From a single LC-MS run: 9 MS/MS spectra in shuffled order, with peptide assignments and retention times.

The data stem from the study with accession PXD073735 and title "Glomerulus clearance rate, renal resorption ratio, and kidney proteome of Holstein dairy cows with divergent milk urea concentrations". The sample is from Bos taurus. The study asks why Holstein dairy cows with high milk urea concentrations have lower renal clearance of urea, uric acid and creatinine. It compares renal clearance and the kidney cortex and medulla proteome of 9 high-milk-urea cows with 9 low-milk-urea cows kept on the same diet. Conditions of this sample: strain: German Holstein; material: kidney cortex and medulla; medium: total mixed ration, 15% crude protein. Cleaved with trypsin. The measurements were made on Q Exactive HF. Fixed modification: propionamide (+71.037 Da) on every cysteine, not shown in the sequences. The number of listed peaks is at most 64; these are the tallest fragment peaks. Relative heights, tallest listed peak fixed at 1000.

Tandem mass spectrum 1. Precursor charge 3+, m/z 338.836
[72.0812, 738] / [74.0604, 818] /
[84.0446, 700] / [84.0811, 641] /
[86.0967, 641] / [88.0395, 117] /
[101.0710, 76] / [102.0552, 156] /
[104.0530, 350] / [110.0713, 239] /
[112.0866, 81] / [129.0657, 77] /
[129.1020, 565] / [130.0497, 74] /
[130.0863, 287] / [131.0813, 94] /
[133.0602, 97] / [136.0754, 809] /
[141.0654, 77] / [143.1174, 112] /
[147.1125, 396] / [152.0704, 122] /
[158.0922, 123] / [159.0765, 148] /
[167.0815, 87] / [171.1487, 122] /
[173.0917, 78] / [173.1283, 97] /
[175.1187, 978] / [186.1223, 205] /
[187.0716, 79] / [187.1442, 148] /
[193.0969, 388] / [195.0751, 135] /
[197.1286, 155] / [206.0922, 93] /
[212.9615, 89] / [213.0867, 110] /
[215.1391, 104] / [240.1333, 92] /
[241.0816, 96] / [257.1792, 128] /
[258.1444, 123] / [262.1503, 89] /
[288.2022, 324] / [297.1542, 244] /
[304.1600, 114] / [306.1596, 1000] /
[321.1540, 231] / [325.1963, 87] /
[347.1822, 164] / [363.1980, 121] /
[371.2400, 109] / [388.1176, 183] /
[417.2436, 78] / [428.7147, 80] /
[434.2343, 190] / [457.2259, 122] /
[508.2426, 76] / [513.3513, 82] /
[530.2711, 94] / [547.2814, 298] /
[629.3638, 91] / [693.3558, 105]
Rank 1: TGYGKDM[Oxidation]VK [99%]
Annotation:
147.1125	y1
74.0604	y1^2
508.2426	y4
693.3558	y6
347.1822	y6^2
428.7147	y7^2
457.2259	y8^2
159.0765	b2
129.1020	y1-H2O
130.0863	y1-NH3
629.3638	y6-CH4SO
141.0654	b2-H2O
131.0813	a2
72.0812	imm(V)
84.0811	imm(K-NH3)
88.0395	imm(D)
104.0530	imm(M)
136.0754	imm(Y)
RT: 9.6 min

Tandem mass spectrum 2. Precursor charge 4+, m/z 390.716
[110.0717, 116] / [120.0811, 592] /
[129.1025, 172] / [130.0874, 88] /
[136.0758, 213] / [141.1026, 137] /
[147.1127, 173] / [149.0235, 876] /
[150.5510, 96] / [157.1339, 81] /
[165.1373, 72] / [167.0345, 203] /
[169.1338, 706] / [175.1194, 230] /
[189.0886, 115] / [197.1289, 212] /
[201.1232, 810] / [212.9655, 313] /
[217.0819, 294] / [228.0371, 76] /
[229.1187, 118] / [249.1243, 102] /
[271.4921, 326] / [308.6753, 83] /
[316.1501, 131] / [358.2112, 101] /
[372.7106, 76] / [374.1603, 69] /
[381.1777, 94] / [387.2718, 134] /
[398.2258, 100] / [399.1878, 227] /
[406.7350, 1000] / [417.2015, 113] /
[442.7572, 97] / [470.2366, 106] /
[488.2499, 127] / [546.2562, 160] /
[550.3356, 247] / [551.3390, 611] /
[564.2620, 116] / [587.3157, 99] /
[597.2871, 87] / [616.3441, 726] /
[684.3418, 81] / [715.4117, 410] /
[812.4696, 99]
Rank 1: SEVTFLAPVTRPDK [99%]
Annotation:
147.1127	y1
616.3441	y5
308.6753	y5^2
715.4117	y6
358.2112	y6^2
812.4696	y7
406.7350	y7^2
271.4921	y7^3
217.0819	b2
316.1501	b3
417.2015	b4
564.2620	b5
129.1025	y1-H2O
130.0874	y1-NH3
398.2258	y7-NH3^2
399.1878	b4-H2O
546.2562	b5-H2O
189.0886	a2
169.1338	internal PV-CO
197.1289	internal PV
201.1232	internal VT
229.1187	internal EV
249.1243	internal TF
470.2366	internal TRPD
120.0811	imm(F)
RT: 51.3 min

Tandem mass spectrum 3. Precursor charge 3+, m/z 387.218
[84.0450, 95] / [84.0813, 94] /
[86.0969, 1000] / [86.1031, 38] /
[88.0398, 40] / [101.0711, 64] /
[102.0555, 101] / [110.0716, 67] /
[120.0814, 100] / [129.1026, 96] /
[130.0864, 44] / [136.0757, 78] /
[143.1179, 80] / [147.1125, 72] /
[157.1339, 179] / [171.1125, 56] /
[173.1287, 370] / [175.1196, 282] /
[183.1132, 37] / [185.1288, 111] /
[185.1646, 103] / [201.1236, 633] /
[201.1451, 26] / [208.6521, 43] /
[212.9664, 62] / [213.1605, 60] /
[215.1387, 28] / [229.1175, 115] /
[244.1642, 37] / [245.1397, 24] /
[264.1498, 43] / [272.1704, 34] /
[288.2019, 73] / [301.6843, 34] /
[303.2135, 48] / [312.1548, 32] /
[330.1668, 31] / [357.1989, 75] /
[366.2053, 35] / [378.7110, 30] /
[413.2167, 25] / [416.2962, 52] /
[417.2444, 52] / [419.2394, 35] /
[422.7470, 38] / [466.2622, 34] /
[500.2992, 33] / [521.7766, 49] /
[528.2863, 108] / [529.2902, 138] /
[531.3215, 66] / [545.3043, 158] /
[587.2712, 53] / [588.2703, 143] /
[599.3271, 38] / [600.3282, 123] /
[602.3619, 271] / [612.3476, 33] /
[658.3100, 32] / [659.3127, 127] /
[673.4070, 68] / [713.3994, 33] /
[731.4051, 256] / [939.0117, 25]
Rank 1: VESLEADIKR [90%]
Annotation:
175.1196	y1
303.2135	y2
416.2962	y3
208.6521	y3^2
531.3215	y4
602.3619	y5
301.6843	y5^2
731.4051	y6
366.2053	y6^2
422.7470	y7^2
466.2622	y8^2
229.1175	b2
713.3994	y6-H2O
357.1989	y6-H2O^2
521.7766	y9-H2O^2
201.1236	a2
312.1548	internal ESL-H2O
330.1668	internal ESL
84.0450	imm(E-H2O)
84.0813	imm(K-NH3)
86.0969	imm(L/I)
88.0398	imm(D)
102.0555	imm(E)
RT: 31.2 min

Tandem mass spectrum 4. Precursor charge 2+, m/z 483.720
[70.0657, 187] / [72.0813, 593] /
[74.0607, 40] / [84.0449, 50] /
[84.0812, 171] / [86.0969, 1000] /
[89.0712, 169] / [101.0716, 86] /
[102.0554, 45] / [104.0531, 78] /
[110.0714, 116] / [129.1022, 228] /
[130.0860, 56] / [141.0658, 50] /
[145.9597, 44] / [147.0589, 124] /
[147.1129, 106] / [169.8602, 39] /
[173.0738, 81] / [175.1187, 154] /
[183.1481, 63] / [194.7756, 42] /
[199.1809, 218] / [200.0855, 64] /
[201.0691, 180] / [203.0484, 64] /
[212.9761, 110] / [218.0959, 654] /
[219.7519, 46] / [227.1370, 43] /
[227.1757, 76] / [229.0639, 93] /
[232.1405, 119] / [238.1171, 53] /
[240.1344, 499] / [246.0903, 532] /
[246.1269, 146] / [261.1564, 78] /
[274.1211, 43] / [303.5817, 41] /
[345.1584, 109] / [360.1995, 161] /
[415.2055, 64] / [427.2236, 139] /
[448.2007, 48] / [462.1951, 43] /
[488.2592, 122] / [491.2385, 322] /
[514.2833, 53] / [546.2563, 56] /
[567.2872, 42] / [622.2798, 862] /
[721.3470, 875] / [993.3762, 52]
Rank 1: ACVMMQGR [99%]
Annotation:
175.1187	y1
232.1405	y2
360.1995	y3
491.2385	y4
622.2798	y5
721.3470	y6
448.2007	y7^2
246.0903	b2
345.1584	b3
218.0959	a2
246.1269	internal CV-CO
274.1211	internal CV
72.0813	imm(V)
84.0449	imm(Q-NH3)
101.0716	imm(Q)
104.0531	imm(M)
RT: 22.3 min

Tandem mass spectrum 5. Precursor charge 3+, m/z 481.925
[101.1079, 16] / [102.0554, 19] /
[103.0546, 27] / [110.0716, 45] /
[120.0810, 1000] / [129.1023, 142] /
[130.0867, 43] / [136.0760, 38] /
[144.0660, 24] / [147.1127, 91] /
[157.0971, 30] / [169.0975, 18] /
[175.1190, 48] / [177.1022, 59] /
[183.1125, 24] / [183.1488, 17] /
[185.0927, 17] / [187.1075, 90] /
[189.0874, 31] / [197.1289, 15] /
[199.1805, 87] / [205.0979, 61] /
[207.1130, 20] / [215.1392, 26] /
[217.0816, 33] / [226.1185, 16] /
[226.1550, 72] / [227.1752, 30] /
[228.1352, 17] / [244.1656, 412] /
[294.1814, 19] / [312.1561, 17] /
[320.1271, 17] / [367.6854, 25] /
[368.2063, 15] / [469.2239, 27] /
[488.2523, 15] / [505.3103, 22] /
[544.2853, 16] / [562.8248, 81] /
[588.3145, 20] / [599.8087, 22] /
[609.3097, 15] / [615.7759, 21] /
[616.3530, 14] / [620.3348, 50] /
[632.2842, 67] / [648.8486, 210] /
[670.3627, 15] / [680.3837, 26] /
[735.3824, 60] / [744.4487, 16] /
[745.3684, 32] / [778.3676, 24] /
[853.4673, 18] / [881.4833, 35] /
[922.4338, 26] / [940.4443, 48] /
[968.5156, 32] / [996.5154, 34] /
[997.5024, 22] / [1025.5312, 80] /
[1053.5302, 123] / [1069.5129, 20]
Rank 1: FGDDRPQLASIPK [99%]
Annotation:
147.1127	y1
244.1656	y2
505.3103	y9^2
562.8248	y10^2
620.3348	y11^2
648.8486	y12^2
205.0979	b2
320.1271	b3
129.1023	y1-H2O
130.0867	y1-NH3
226.1550	y2-H2O
1069.5129	b10-H2O
177.1022	a2
226.1185	internal PQ
101.1079	imm(K)
120.0810	imm(F)
RT: 44.7 min

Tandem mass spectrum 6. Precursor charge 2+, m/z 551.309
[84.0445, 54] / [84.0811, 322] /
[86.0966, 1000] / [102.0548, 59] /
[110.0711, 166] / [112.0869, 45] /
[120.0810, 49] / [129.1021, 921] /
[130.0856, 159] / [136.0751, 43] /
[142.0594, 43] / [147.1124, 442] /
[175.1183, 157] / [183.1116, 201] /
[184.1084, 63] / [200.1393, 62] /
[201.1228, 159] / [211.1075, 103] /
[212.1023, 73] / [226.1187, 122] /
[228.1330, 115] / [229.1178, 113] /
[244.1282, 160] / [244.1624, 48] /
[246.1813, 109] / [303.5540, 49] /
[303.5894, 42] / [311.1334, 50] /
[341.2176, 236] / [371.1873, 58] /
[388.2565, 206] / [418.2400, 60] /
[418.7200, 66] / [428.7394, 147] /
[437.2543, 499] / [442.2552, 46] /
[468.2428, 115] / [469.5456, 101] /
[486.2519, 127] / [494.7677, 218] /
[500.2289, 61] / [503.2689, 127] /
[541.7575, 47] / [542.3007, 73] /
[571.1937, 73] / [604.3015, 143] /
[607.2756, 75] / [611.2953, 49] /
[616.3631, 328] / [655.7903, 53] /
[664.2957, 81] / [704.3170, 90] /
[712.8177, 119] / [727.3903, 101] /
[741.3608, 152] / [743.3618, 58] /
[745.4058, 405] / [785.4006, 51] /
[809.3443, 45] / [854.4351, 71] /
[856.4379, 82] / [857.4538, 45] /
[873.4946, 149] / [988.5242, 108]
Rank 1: LDKELDAAVK [99%]
Annotation:
147.1124	y1
246.1813	y2
388.2565	y4
616.3631	y6
745.4058	y7
873.4946	y8
437.2543	y8^2
988.5242	y9
494.7677	y9^2
229.1178	b2
486.2519	b4
785.4006	b7
856.4379	b8
129.1021	y1-H2O
130.0856	y1-NH3
727.3903	y7-H2O
428.7394	y8-NH3^2
211.1075	b2-H2O
468.2428	b4-H2O
201.1228	a2
542.3007	precursor-H2O^2
244.1282	internal DK
84.0445	imm(E-H2O)
84.0811	imm(K-NH3)
86.0966	imm(L/I)
102.0548	imm(E)
RT: 28.3 min

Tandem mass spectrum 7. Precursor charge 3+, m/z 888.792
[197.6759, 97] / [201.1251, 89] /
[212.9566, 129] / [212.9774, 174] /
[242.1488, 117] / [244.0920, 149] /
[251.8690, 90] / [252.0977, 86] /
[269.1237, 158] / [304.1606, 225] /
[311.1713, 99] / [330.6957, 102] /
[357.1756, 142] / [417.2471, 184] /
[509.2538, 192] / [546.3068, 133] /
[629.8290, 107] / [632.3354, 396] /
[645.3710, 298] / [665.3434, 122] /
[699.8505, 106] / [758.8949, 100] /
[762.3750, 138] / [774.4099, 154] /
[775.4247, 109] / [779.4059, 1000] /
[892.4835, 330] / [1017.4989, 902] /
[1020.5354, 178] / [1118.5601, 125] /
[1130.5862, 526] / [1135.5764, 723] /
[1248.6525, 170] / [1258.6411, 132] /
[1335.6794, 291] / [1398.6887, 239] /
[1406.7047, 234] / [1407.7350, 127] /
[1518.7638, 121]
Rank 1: [Gln->pyro-Glu]-QALHLVENEIQASIDQIFSQLER [99%]
Annotation:
304.1606	y2
417.2471	y3
632.3354	y5
779.4059	y6
892.4835	y7
1020.5354	y8
1135.5764	y9
1248.6525	y10
1335.6794	y11
1406.7047	y12
546.3068	b5
645.3710	b6
774.4099	b7
1017.4989	b9
509.2538	b9^2
1130.5862	b10
1258.6411	b11
629.8290	b11^2
665.3434	b12^2
762.3750	y6-NH3
1118.5601	y9-NH3
758.8949	y13-H2O^2
1398.6887	b13-H2O
699.8505	b13-H2O^2
201.1251	internal SI
242.1488	internal IQ
244.0920	internal EN
357.1756	internal NEI
RT: 90.9 min

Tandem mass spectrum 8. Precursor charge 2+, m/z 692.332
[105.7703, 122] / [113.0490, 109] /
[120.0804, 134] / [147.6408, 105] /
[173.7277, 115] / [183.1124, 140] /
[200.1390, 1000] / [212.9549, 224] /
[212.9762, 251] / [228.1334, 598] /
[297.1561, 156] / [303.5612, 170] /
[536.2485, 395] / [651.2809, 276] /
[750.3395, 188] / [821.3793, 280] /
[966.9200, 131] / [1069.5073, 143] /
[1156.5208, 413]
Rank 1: NLSTFAVDGGTCK [99%]
Annotation:
536.2485	y5
651.2809	y6
750.3395	y7
821.3793	y8
1069.5073	y10
1156.5208	y11
228.1334	b2
297.1561	b3-H2O
200.1390	a2
120.0804	imm(F)
RT: 43.7 min

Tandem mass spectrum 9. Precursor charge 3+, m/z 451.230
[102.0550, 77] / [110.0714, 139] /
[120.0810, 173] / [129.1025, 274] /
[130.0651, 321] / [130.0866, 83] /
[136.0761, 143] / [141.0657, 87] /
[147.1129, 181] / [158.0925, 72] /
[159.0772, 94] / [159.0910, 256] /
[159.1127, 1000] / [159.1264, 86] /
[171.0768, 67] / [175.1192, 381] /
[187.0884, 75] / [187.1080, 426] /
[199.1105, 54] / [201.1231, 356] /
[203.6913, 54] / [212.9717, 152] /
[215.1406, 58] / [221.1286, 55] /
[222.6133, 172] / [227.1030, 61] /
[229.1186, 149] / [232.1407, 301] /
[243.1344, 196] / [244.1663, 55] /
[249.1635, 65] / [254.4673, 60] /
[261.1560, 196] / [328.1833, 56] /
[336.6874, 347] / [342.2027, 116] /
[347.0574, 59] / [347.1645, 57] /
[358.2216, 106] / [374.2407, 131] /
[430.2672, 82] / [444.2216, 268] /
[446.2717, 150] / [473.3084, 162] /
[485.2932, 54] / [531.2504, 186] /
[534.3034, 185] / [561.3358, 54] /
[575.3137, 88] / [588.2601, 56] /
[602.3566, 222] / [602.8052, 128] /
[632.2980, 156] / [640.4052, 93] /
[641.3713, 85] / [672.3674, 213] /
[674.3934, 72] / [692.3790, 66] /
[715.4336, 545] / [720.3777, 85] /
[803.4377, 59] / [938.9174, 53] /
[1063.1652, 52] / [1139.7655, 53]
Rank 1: RLYTWTSPDGR [99%]
Annotation:
175.1192	y1
232.1407	y2
347.1645	y3
444.2216	y4
222.6133	y4^2
531.2504	y5
632.2980	y6
534.3034	b4
720.3777	b5
158.0925	y1-NH3
136.0761	imm(Y)
159.0910	imm(W)
RT: 41.0 min